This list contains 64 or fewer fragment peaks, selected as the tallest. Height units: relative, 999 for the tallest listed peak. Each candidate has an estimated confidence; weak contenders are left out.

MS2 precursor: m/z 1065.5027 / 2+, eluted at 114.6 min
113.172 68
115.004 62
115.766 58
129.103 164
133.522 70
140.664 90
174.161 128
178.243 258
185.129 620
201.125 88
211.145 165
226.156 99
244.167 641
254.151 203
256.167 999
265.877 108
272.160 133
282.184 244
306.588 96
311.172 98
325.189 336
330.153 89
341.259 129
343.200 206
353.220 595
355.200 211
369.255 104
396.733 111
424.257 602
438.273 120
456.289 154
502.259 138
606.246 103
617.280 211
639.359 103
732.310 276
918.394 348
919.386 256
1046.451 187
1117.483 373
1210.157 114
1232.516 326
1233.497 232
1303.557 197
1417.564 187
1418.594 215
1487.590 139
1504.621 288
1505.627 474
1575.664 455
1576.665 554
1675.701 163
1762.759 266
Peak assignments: 244.167 (y2 +PK); 502.259 (y4 +EE); 617.280 (y5 +D); 732.310 (y6 +D); 918.394 (y7 +W); 1046.451 (y8 +Q); 1117.483 (y9 +A); 1232.516 (y10 +D); 1303.557 (y11 +A); 1504.621 (y13 +SN); 1575.664 (y14 +A); 185.129 (b2 +LA); 256.167 (b3 +A); 369.255 (b4 +L); 456.289 (b5 +S); 129.103 (y1-18); 226.156 (y2-18); 355.200 (y3-18); 1487.590 (y13-17); 438.273 (b5-18); 341.259 (a4); 201.125 (internal LS); 254.151 (internal ALS-18); 272.160 (internal ALS); 343.200 (internal AALS); 1505.627 (y13 isotope); 1576.665 (y14 isotope)
Match: LAALSVASNADAQWDDEEPK
Estimated confidence: 99%
Chemical formula: C91H140N24O35; Precursor mass error: -0.2 ppm; Matched intensity: 62%; Bonds covered: 15 of 19; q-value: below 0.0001; Precursor neutral mass: 2128.991 Da; Order not fixed by the main ion series: L1-A2, S8-N9, P19-K20

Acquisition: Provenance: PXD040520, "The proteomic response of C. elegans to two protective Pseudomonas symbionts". The sample was obtained from Caenorhabditis elegans. Recorded for this sample: material: whole body; genotype: wild type; treatment: Pseudomonas lurida MYb11; time: 12 h post L4 (young adult); medium: peptone-free medium plates. Digestion: trypsin. Note that the data were acquired on Orbitrap Fusion Lumos with HCD fragmentation.